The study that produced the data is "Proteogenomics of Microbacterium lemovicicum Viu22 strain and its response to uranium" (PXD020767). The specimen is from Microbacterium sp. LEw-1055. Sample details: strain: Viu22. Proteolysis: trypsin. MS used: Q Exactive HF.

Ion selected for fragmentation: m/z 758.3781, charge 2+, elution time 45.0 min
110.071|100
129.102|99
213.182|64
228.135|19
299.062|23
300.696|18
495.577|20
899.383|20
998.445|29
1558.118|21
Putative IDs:
* KEFIVDSSSNFSR - weak, 60%
* none of these - weak, 40%
Interpreted peaks: 899.383: y8 | 998.445: y9